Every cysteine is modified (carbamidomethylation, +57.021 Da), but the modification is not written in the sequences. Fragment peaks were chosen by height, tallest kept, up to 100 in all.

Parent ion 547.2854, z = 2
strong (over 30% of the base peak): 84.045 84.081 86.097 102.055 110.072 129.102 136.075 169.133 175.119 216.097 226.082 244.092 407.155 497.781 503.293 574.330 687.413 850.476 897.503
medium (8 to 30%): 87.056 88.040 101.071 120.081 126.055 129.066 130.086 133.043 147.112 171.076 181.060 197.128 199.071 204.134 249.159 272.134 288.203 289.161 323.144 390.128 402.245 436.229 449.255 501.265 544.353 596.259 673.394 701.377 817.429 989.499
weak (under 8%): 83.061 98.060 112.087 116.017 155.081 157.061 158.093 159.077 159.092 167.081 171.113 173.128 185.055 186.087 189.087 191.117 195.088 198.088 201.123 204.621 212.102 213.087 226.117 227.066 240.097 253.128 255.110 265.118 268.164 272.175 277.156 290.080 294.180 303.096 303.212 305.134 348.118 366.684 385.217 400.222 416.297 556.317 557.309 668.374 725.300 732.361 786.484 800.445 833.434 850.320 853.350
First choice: NEYLATLNR [very high, 99%]
Formula: C47H76N14O16 | Error: -0.1 ppm | Explained intensity: 54% | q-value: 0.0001 | Residues the ladder does not order: N1-E2
Assignments:
- immonium E-H2O, 84.05
- immonium L/I, 86.10
- a1, 87.06
- immonium E, 102.06
- immonium R-NH3, 112.09
- immonium Y, 136.08
- y1-NH3, 158.09
- y1, 175.12
- a2, 216.10
- b2-H2O, 226.08
- b2-NH3, 227.07
- b2, 244.09
- int YL-CO, 249.16
- y2-NH3, 272.13
- int YL, 277.16
- y2, 289.16
- y3-NH3, 385.22
- b3-NH3, 390.13
- int ATLN, 400.22
- y3, 402.25
- b3, 407.16
- y4, 503.29
- y5-H2O, 556.32
- y5-NH3, 557.31
- y5, 574.33
- y6, 687.41
- y7, 850.48
Probable co-eluting peptide: VPPVSLPAEGK [z=2] - y1 147.11, b2 197.13, y2 204.13, b3 294.18, y5 501.27, y7 701.38, y8 800.45, y9 897.50

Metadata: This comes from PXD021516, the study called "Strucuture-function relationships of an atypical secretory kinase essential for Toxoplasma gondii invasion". Sample: Toxoplasma gondii GT1. Toxoplasma gondii tachyzoites with the rhoptry kinase RON13 knocked down were compared with parental parasites. RON4 was immunoprecipitated and analysed by mass spectrometry to study the RON complex. The study aims to show how RON13 affects phosphorylation and invasion. Enzyme: trypsin. Spectrometer: Q Exactive Plus.